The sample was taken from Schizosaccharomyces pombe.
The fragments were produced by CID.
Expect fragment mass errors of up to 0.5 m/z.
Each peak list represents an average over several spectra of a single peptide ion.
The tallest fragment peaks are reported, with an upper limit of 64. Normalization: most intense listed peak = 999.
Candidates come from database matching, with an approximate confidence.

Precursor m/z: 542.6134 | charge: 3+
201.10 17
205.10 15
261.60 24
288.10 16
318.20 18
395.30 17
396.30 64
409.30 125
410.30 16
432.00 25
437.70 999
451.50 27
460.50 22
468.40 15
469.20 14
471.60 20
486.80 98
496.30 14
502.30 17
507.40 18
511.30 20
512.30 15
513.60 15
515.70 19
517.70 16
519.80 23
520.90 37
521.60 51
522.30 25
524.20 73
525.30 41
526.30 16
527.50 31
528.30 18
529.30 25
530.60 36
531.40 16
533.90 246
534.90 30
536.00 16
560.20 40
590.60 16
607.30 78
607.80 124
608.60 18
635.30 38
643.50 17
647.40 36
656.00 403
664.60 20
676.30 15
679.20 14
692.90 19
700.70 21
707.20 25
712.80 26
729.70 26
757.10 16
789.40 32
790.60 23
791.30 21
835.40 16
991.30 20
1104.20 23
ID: Q[Gln->pyro-Glu]GFPM[Oxidation]FQGVLLPHR - 99%
Modifications: cyclisation to pyroglutamate on Q1 and oxidation on M5
Formula: C76H112N20O18S
Monoisotopic mass: 1624.8184 Da
Stretches of unproven order: Q1-G2, G8-V9, P12-R14
Annotated peaks:
409.30	y3
522.30	y4
261.60	y4^2+
635.30	y5
791.30	y7
460.50	y8^2+
533.90	y9^2+
607.80	y10^2+
656.00	y11^2+
729.70	y12^2+
486.80	y12^3+
560.20	b5
707.20	b6
437.70	y11^3+ or b8-H2O^2+
410.30	y3 13C